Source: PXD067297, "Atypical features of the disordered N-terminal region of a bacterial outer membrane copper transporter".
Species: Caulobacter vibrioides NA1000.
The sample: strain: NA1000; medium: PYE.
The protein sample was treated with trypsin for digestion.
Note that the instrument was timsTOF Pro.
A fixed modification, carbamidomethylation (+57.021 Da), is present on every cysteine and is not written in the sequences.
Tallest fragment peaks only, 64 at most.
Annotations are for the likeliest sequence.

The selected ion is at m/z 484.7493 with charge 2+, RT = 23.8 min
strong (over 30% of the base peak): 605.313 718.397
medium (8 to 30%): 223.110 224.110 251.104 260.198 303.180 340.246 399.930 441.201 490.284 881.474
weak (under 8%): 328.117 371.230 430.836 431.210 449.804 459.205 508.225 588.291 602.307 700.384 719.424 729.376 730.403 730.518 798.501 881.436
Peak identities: a2 = 223.110, b2 = 251.104, y2 = 260.198, y3-H2O = 371.230, int. IDTE = 459.205, y4 = 490.284, y5-NH3 = 588.291, y5 = 605.313, y6-H2O = 700.384, y6 = 718.397, y7 = 881.474
Putative peptide: SYIDTELK [very high]
PTMs: none | Formula: C43H69N9O16 | Monoisotopic mass: 967.4862 Da | Precursor error: -2.2 ppm | Matched intensity: 65% | Bonds covered: 5 of 7 | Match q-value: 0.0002 | Source protein: TonB-dependent receptor (CCNA_00210, A0A0H3C4Q2) | Protein positions: 669-676 | Neutral mass: 967.484 Da | Peptide ends: one end was not made by the enzyme | Order not shown by the fragments: T5-E6, L7-K8